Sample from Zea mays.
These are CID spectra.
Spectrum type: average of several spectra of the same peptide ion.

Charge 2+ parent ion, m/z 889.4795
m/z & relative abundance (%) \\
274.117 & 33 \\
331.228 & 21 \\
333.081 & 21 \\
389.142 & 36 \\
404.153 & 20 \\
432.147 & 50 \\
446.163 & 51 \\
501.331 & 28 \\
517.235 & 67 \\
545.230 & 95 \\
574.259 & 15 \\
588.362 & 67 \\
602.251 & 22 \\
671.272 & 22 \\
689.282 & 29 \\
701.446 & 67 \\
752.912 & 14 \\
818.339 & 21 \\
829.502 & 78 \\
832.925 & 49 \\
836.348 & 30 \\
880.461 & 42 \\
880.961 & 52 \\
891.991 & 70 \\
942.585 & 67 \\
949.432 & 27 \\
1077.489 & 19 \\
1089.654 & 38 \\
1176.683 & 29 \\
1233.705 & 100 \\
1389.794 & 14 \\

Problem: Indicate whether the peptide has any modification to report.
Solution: Yes: carbamidomethylation on C2.

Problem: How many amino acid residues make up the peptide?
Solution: It has 17 residues.

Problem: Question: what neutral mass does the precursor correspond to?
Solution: 1776.944 Da, found by subtracting 1.00728 from the m/z and multiplying the difference by 2.

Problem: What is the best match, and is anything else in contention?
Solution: IC(cam)DGVGSFLQLSGLLAK
Assignment confidence: 99%

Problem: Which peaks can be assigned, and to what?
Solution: 1233.705 y_12; 545.230 b_5; 829.502 y_8; 588.362 y_6; 701.446 y_7; 517.235 a_5; 942.585 y_9; 880.961 precursor-NH3(2+); 446.163 b_4; 432.147 internal C(cam)DGV; 832.925 y_16(2+); 880.461 precursor-H2O(2+); 1089.654 y_10; 389.142 b_3; 274.117 b_2; 836.348 b_8; 689.282 b_7; 1176.683 y_11; 501.331 y_5; 949.432 b_9; 602.251 b_6; 671.272 b_7-H2O; 333.081 internal C(cam)DG; 818.339 b_8-H2O; 331.228 y_3; 1077.489 b_10; 574.259 a_6; 1389.794 y_14; 752.912 y_15(2+)